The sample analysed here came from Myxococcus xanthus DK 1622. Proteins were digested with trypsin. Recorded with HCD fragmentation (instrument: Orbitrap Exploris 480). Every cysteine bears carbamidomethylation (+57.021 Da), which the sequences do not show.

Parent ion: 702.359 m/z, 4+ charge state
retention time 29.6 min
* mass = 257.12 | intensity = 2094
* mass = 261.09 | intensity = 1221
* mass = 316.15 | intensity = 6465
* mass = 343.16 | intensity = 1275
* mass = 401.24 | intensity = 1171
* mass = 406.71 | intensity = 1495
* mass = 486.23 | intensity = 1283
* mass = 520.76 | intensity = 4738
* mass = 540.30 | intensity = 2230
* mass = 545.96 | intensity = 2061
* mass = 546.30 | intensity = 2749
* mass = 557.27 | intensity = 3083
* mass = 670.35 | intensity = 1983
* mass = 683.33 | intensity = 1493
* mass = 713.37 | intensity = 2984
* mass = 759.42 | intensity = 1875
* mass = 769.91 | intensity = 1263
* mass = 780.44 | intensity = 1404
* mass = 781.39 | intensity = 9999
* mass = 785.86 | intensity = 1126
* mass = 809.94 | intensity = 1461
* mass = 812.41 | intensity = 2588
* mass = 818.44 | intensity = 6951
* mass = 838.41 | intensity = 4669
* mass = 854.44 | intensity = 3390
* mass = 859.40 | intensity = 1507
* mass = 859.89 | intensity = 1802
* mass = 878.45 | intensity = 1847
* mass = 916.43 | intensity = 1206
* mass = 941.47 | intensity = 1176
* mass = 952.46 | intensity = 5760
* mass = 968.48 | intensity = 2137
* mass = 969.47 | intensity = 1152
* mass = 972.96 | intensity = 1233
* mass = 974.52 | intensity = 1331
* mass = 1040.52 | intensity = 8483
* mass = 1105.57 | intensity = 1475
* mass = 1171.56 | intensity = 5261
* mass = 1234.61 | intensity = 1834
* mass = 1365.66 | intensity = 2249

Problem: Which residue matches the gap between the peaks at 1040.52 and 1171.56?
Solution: Delta = 131.04; match: methionine (M) (residue mass 131.04).

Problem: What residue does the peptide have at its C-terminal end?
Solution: Threonine, i.e. T.

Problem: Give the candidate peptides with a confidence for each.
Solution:
1. MENRPLALDMPLSELKNPSIATQHT (0.99)

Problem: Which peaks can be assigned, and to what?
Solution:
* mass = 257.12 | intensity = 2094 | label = y2
* mass = 261.09 | intensity = 1221 | label = b2
* mass = 316.15 | intensity = 6465 | label = ?
* mass = 343.16 | intensity = 1275 | label = ?
* mass = 401.24 | intensity = 1171 | label = ?
* mass = 406.71 | intensity = 1495 | label = b7++
* mass = 486.23 | intensity = 1283 | label = y4
* mass = 520.76 | intensity = 4738 | label = b9++
* mass = 540.30 | intensity = 2230 | label = int(PLSEL)
* mass = 545.96 | intensity = 2061 | label = y15+++
* mass = 546.30 | intensity = 2749 | label = y15+++ 13C
* mass = 557.27 | intensity = 3083 | label = y5
* mass = 670.35 | intensity = 1983 | label = y6
* mass = 683.33 | intensity = 1493 | label = ?
* mass = 713.37 | intensity = 2984 | label = y13++
* mass = 759.42 | intensity = 1875 | label = ?
* mass = 769.91 | intensity = 1263 | label = y14++
* mass = 780.44 | intensity = 1404 | label = ?
* mass = 781.39 | intensity = 9999 | label = ?
* mass = 785.86 | intensity = 1126 | label = ?
* mass = 809.94 | intensity = 1461 | label = ?
* mass = 812.41 | intensity = 2588 | label = b7
* mass = 818.44 | intensity = 6951 | label = y15++
* mass = 838.41 | intensity = 4669 | label = ?
* mass = 854.44 | intensity = 3390 | label = y8
* mass = 859.40 | intensity = 1507 | label = ?
* mass = 859.89 | intensity = 1802 | label = ?
* mass = 878.45 | intensity = 1847 | label = ?
* mass = 916.43 | intensity = 1206 | label = ?
* mass = 941.47 | intensity = 1176 | label = y17++
* mass = 952.46 | intensity = 5760 | label = ?
* mass = 968.48 | intensity = 2137 | label = y9
* mass = 969.47 | intensity = 1152 | label = ?
* mass = 972.96 | intensity = 1233 | label = ?
* mass = 974.52 | intensity = 1331 | label = ?
* mass = 1040.52 | intensity = 8483 | label = b9
* mass = 1105.57 | intensity = 1475 | label = ?
* mass = 1171.56 | intensity = 5261 | label = b10
* mass = 1234.61 | intensity = 1834 | label = ?
* mass = 1365.66 | intensity = 2249 | label = ?

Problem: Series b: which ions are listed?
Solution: b2, b7, b9 and b10.

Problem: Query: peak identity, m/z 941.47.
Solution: The ion y17++ accounts for m/z 941.47: the last 17 residues (DMPLSELKNPSIATQHT), charge 2+.

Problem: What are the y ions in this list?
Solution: y2, y4, y5, y6, y8, y9, y13, y14, y15 and y17.

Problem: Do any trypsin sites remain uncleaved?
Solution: 1 (after K16).